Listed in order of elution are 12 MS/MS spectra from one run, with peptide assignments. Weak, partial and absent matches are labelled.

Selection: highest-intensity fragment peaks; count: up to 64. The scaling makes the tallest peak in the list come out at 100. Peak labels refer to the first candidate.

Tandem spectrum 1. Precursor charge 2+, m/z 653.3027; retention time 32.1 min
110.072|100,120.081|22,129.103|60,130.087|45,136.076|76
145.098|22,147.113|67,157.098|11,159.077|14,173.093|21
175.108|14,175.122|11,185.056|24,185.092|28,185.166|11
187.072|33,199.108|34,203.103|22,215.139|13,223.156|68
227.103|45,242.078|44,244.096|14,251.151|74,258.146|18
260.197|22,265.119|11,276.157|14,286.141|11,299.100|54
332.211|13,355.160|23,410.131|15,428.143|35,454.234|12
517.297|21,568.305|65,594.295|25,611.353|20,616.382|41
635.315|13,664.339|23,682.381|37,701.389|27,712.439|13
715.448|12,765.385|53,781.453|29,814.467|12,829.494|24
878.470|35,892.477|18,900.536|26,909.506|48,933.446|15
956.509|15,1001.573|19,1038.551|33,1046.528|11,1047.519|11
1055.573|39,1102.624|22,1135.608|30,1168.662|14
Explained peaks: y1 147.113, y1-H2O 129.103, b4 299.100, y7 765.385, y1-NH3 130.087, b3 242.078, b5 428.143, y8 878.470, y7-CH4SO 701.389, b2 185.056, y6 664.339, y5 517.297, y2-H2O 258.146, b5-H2O 410.131, int. GGE 244.096, y2 276.157, y8-CH4SO 814.467, y10-H2O 1046.528
Leading candidate: SN(-nh3)GGELTM(ox)GAIEK
Confidence in the match: 0.70
Not ruled out: another sequence or form (0.30)

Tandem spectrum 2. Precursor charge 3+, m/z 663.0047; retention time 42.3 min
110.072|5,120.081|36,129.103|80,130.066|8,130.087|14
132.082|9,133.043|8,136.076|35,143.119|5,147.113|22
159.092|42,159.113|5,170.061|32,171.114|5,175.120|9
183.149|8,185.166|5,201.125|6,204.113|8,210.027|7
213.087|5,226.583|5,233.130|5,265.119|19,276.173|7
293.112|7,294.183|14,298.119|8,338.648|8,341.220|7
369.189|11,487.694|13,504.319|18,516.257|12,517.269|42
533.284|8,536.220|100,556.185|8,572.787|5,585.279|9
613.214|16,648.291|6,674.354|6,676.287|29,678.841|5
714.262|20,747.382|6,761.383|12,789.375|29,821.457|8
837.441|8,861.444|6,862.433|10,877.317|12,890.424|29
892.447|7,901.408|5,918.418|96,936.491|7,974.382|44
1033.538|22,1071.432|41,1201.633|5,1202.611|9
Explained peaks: y1-H2O 129.103, imm(W) 159.092, imm(F) 120.081, y1 147.113, y4 504.319, y2 294.183, y1-NH3 130.087, y9-NH3 2+ 516.257, y7 862.433, y11 1202.611, b2-NH3 298.119, y16-NH3 2+ 892.447, y2-H2O 276.173
Leading candidate: WQDIKNPGSVN(deam)QDPIFK
Confidence in the match: 0.50
Not ruled out: WQDIKNPGSVNQ(deam)DPIFK (0.30); WQDIKN(deam)PGSVNQDPIFK (0.05); another sequence or form (0.15)

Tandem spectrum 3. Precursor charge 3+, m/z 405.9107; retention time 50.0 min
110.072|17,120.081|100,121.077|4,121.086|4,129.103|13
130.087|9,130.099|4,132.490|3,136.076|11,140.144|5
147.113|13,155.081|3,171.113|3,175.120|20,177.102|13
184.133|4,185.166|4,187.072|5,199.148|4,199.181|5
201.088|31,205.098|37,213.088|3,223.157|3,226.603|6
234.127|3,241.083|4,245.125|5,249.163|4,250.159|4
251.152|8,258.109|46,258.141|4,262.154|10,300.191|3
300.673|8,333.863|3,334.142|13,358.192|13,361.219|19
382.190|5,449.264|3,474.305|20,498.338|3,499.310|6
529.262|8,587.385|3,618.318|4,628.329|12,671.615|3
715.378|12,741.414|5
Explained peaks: imm(F) 120.081, y1 175.120, y4 474.305, y3 361.219, imm(H) 110.072, b5 628.329, y2 262.154, b4 529.262, int. IH 251.152, b6 741.414, b3 382.190, y2-NH3 245.125, imm(F) isotope 121.086, y5 587.385, int. IH-CO 223.157, int. LVS 300.191
Leading candidate: MIHFVLLVSR as its M+1 isotope
Confidence in the match: 0.99
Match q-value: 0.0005

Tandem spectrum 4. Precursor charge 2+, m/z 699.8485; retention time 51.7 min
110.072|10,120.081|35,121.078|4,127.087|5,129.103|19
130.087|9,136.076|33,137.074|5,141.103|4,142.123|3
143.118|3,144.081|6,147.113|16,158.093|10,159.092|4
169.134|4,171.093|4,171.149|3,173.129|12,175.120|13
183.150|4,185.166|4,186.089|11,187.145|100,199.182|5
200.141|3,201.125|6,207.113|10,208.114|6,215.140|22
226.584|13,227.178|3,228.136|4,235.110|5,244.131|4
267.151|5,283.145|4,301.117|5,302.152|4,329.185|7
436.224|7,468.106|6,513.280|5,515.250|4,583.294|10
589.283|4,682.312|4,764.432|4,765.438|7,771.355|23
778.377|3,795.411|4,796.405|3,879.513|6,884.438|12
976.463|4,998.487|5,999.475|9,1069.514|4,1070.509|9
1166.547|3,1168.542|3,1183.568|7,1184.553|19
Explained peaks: a2 187.145, imm(F) 120.081, y7 771.355, b2 215.140, y1-H2O 129.103, y11 1184.553, y1 147.113, y8 884.438, int. NA 186.089, int. NA-CO 158.093, y5 583.294, y9 999.475, y1-NH3 130.087, y10 1070.509, b3 329.185, y4 436.224, int. NAN(deam) 301.117, int. IN 228.136, b5 515.250, y11-H2O 1166.547, int. IN-CO 200.141
Leading candidate: TINAN(deam)IGMFGTMK
Confidence in the match: 0.95
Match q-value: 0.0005; Protein match: ATP synthase subunit b, chloroplastic (atpF, P56759)

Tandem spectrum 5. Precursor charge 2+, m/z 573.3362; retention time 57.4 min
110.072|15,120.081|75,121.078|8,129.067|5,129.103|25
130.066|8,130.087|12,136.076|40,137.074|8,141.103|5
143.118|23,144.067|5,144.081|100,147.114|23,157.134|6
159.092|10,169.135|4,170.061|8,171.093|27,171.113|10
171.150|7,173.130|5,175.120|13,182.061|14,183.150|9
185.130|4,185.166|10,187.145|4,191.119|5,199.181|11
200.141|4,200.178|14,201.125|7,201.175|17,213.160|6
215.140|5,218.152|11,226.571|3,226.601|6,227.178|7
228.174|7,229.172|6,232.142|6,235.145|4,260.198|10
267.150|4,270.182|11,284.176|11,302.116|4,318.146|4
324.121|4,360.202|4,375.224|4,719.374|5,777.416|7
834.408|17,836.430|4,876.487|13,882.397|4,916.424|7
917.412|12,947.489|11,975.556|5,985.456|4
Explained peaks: y1-H2O 129.103, y1 147.114, a2 143.118, y7 876.487, y1-NH3 130.087, b3 270.182, y2 218.152, imm(W) 159.092, b2 171.113, y2-NH3 201.125, y6 777.416, y8 975.556, y2-H2O 200.141
Leading candidate: GLVVW(diox)VLEAK
Confidence in the match: 0.85
Not ruled out: another sequence or form (0.15)
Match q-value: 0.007; Protein match: NAD(P)H-quinone oxidoreductase subunit N, chloroplastic (ndhN, Q9LVM2)

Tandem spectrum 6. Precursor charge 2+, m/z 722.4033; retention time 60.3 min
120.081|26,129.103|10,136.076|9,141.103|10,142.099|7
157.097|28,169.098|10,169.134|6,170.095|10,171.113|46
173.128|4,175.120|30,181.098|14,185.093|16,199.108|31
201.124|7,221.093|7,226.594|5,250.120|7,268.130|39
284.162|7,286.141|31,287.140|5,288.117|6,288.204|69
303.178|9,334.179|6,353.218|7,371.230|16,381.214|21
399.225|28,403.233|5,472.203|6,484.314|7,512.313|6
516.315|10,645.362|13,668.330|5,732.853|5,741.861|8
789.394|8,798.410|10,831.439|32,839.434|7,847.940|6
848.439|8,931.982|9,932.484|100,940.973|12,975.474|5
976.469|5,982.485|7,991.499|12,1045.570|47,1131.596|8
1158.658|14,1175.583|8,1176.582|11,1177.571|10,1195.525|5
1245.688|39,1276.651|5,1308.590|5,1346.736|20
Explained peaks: y7 932.484, y8 1045.570, a2 171.113, y10 1245.688, b3-H2O 268.130, y6 831.439, b3 286.141, b2 199.108, y1 175.120, b4 399.225, b4-H2O 381.214, y11 1346.736, a4 371.230, b2-H2O 181.098, y9 1158.658, y5 645.362, y4 516.315, a5 484.314, int. SL 201.124, b5 512.313, y3 403.233, int. SL-CO 173.128
Leading candidate: PTSLITWEIVER
Confidence in the match: 0.99
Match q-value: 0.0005

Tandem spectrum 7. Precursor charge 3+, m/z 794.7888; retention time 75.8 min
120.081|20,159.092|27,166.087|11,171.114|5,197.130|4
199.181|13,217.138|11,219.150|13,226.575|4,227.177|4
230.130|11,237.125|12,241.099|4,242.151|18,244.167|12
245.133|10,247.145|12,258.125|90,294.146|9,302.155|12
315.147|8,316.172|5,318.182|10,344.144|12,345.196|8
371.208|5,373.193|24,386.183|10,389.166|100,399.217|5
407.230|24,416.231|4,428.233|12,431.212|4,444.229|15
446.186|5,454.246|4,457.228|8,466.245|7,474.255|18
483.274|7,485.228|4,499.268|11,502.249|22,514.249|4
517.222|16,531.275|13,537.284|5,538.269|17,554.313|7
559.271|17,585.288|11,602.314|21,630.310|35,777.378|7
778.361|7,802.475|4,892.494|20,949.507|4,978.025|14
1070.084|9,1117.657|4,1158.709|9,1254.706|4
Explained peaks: no assignments
Leading candidate: unknown

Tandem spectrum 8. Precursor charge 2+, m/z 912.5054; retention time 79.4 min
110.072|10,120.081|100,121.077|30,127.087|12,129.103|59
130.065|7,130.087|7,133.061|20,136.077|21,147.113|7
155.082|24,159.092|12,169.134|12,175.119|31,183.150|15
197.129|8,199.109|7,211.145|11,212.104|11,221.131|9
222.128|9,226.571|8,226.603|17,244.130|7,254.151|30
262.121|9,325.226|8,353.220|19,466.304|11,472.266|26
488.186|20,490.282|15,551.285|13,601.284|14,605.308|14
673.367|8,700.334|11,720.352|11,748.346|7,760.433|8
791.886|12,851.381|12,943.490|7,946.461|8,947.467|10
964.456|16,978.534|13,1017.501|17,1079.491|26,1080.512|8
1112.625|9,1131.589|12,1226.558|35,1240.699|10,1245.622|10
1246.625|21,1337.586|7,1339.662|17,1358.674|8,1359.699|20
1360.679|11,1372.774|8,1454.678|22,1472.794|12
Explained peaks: imm(F) 120.081, y1 175.119, b3 254.151, b2 155.082, b4 353.220, y9 1017.501, a2 127.087, b5 466.304, y6 700.334, y11 1245.622, a4 325.226, y8 946.461
Leading candidate: PGVVLLDIAFVPDEPSR
Confidence in the match: 0.99
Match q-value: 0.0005

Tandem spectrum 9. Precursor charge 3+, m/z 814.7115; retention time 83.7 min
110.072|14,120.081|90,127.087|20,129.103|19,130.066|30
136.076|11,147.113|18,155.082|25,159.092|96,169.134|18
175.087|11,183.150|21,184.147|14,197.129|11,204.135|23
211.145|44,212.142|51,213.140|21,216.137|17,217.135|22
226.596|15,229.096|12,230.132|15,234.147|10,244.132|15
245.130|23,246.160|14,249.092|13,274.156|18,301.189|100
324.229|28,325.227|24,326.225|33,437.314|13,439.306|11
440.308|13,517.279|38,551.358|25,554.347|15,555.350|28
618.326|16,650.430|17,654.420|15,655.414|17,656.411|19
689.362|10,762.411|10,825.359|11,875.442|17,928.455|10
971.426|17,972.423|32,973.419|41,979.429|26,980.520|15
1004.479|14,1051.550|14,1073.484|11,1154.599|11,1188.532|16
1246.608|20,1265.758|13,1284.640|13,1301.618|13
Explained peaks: imm(W) 159.092, imm(F) 120.081, y4 517.279, y1-H2O 129.103, a2 274.156, y1 147.113, y7 875.442, y2-H2O 216.137, y5 618.326, y8 1004.479, y11-NH3 1301.618, a1 175.087, b6 825.359, y6 689.362, y2 234.147
Leading candidate: W(ox)VDFFNPDSQSVEWATPWSK
Confidence in the match: 0.35
Not ruled out: another sequence or form (0.65)

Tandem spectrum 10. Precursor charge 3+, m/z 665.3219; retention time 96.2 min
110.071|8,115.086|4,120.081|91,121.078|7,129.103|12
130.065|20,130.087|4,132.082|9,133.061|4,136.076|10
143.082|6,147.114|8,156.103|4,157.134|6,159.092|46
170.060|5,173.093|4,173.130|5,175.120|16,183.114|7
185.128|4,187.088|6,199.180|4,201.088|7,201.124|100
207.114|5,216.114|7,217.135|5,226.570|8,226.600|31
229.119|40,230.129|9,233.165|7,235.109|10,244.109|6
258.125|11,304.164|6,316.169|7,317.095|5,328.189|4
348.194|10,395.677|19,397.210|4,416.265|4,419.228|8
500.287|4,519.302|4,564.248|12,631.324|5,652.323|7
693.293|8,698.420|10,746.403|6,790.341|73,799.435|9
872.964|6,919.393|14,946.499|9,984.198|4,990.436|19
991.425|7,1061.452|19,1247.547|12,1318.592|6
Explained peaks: a2 201.124, imm(F) 120.081, y6 790.341, imm(W) 159.092, b2 229.119, y9 1061.452, y6 2+ 395.677, y8 990.436, y1 175.120, y7 919.393, y4 564.248, y10 1247.547, int. AW 258.125, int. SF 235.109, int. SFL 348.194, int. AW-CO 230.129, y5 693.293, int. AE 201.088, int. AA 143.082, y11 1318.592, int. LA-CO 157.134, y2 304.164, b7 746.403, int. SF-CO 207.114, b4-H2O 397.210, int. AA-CO 115.086, b3 328.189, int. LA 185.128, int. AE-CO 173.093
Leading candidate: DIVSFLAWAAEPEMEER as its M+1 isotope
Confidence in the match: 0.99
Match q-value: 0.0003

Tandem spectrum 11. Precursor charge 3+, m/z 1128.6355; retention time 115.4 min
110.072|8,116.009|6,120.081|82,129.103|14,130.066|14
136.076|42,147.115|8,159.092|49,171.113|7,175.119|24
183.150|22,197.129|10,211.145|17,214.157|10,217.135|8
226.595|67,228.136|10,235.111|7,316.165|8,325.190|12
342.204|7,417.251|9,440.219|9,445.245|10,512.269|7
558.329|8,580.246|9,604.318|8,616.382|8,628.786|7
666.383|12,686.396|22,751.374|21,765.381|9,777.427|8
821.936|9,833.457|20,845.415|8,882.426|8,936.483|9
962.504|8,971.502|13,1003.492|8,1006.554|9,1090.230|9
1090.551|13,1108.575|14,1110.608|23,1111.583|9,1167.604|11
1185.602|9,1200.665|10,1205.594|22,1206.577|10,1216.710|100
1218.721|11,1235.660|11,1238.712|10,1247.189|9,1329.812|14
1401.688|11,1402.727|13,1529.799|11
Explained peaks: y10 1216.710, imm(F) 120.081, imm(Y) 136.076, y1 175.119, b10 1205.594, int. PI-CO 183.150, b6 686.396, b7 833.457, int. PI 211.145, y11 1329.812, b9 1090.551, int. PVQ 325.190, int. PVQILD 666.383, b12 1401.688, int. VQ 228.136, b4 445.245, int. PV 197.129, int. QDPV 440.219, a4 417.251, y8 1006.554, b5 558.329, b8 962.504, y5 616.382, b2 235.111, int. ILD 342.204
Leading candidate: FSPILQFEQDPVQILDALLPLYLNSQILR
Confidence in the match: 0.99
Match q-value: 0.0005

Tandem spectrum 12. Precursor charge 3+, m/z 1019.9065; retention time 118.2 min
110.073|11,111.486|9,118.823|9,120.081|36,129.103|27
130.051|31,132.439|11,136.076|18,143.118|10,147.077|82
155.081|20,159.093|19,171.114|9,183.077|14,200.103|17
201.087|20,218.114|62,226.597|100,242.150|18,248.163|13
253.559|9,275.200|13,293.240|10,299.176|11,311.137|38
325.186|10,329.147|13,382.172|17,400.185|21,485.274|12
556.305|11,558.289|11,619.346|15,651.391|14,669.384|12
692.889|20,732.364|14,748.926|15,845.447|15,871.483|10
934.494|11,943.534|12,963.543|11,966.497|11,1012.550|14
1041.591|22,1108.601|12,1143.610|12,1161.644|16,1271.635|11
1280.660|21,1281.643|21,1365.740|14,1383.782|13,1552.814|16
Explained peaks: y1 147.077, y2 218.114, y1-NH3 130.051, b11 1041.591, y2-NH3 201.087, imm(W) 159.093, imm(Y) 136.076, int. GLA 242.150, y2-H2O 200.103, b15-H2O 1365.740, b8-H2O 651.391, b15 1383.782, b8 669.384, b6 485.274, b7 556.305, y9 966.497, b9 871.483
Leading candidate: GGVTGLAIW(ox)AVTLAGILAGGALLVYNTSALAQ
Confidence in the match: 0.40
Not ruled out: another sequence or form (0.60)

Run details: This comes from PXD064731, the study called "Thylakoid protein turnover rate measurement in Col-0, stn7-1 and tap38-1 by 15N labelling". Sample species: Arabidopsis thaliana. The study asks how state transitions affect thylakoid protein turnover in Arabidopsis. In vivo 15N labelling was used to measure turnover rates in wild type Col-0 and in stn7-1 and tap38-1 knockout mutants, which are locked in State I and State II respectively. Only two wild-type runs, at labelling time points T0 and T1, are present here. Proteolysis was carried out with trypsin. Instrument used: Orbitrap Exploris 240. Fragmentation used: HCD.